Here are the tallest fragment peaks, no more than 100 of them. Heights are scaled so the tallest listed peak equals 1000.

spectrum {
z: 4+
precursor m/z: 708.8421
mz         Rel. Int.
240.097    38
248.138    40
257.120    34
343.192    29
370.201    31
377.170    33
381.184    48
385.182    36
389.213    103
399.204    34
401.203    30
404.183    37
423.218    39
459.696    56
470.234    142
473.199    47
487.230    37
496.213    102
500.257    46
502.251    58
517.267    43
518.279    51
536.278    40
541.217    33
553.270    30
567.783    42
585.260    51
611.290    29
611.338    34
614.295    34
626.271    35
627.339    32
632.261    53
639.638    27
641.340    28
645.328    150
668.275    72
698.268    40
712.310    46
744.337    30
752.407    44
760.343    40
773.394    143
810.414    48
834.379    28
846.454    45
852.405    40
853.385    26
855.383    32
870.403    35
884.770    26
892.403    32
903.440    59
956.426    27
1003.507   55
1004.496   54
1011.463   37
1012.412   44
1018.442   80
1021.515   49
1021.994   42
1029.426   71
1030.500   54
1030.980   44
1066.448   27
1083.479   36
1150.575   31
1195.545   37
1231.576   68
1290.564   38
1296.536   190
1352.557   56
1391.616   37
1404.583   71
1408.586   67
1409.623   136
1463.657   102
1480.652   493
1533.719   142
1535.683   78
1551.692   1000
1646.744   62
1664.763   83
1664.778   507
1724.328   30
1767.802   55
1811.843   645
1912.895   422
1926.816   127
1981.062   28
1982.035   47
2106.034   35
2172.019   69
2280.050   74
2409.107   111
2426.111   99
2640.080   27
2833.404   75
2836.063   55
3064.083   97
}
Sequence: LFQQQQFTFIAALEHC[+57.0215]REN[+0.9840]AHDK
Certainty: strong, 90%
Lower-ranked matches: LFQQQQFTFIAALEHC[+57.0215]R[+0.9840]ENAHDK - very weak, 10%
Mods: carbamidomethylation on C16 and deamidation on N19; Chemical formula: C125H186N36O38S; Precursor mass error: -2.0 ppm; Share of listed intensity explained: 56%; Backbone bonds with an ion: 15 of 22; Source protein: Sperm acrosome-associated protein 9 (Spaca9, Q7TPM5); Position in protein: 17-39; Species: Mus musculus; Order taken from the database: L1-Q3, E14-C16, R17-E18, H21-K23
Peaks accounted for (first sequence): 1551.692 [y13] | 1811.843 [y15] | 1664.778 [y14] | 1480.652 [y12] | 1912.895 [y16] | 1296.536 [y10] | 645.328 [b5] | 773.394 [b6] | 470.234 [y4] | 1409.623 [y11] | 389.213 [b3] | 2426.111 [y20-H2O] | 1646.744 [y14-H2O] | 903.440 [b7-NH3] | 1003.507 [b8-H2O] | 585.260 [y5] | 1021.515 [b8] | 381.184 [y3-H2O] | 1012.412 [y8-H2O] | 517.267 [b4] | 852.405 [y7-H2O] | 1391.616 [y11-H2O] | 385.182 [int(QQQ)] | 870.403 [y7] | 399.204 [y3] | 1150.575 [b9-H2O] | 853.385 [y7-NH3]

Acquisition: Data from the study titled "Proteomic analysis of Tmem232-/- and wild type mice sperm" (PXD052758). The analysed material came from Mus musculus. Sample conditions: material: sperm from caudal epididymis; time: 8 weeks old; multiplexed genotypes: Tmem232 knockout and wild type. Protein cleavage by trypsin. Instrument of acquisition: timsTOF Pro. Charge deconvolution was applied to those fragments whose charge was readable.